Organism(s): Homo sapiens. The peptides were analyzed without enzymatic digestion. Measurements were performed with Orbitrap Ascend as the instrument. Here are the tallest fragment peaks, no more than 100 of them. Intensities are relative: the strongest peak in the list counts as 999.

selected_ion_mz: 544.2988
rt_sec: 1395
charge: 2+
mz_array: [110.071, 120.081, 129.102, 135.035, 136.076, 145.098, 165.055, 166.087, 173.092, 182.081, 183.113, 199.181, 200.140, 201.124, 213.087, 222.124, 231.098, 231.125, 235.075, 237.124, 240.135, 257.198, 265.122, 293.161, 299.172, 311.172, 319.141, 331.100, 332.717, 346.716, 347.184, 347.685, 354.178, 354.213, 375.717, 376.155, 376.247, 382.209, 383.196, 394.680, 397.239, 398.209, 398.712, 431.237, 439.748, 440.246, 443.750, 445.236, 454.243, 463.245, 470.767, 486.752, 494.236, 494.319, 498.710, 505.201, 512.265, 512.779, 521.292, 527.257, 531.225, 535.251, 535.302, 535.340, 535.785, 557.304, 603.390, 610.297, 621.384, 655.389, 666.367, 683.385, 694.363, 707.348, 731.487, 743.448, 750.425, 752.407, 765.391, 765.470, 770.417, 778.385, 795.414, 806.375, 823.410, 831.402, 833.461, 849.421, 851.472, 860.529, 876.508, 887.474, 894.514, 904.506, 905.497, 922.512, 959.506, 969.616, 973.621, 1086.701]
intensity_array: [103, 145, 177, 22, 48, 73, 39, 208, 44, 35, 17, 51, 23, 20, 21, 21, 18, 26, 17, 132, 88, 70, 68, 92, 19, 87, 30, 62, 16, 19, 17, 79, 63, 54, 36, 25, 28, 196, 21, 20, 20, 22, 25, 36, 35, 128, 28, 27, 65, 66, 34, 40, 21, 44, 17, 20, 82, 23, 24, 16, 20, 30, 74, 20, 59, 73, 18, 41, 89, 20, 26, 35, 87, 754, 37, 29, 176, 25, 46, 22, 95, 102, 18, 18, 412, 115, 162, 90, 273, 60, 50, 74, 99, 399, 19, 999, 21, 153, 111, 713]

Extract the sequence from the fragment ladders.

Precursor neutral mass is 1086.583 Da (m/z 544.2988, charge state 2+).

The y series goes from the C-terminus, and its starting value is water plus a proton (19.018):
y1 166.087: +147.069 = F
y2 237.124: +71.037 = A
y? 831.402: +594.278 = unidentified residues
What is left from the last y ion to MH+: 256.19 = maybe K + K

b series, reading in from the N-terminus, initial value a proton (1.007):
b2 257.198: +256.191 = maybe K + K
b? 621.384: +364.186 = unidentified residues
b? 750.425: +129.041 = E
b? 851.472: +101.047 = T
b? 922.512: +71.040 = A
End of the b ladder to MH+ - H2O: 147.07 = F

These singly charged ions give only part of the sequence: {256.191}{364.186}ETAF.

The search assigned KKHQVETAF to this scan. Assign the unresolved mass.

256.191 = KK (calculated 256.190)
364.186 = HQV (calculated 364.186)
Whole peptide: calculated 1086.582 Da, measured 1086.583.

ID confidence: secure
Assignments: {"922.512": "b8", "904.506": "b8-H2O", "851.472": "b7", "166.087": "y1", "750.425": "b6", "833.461": "b7-H2O", "120.081": "Imm-F", "237.124": "y2", "831.402": "y7", "110.071": "Imm-H", "894.514": "a8", "621.384": "b5", "257.198": "b2", "535.785": "precursor-NH3(2+)", "375.717": "b6(2+)", "376.247": "b3-H2O", "494.236": "int. HQVE"}
Probably mixed in: DRTAIHEVM[Oxidation]/2 at m/z 544.26, with y2 265.122, y4 531.225, b5 557.304, b6 694.363, b7 823.410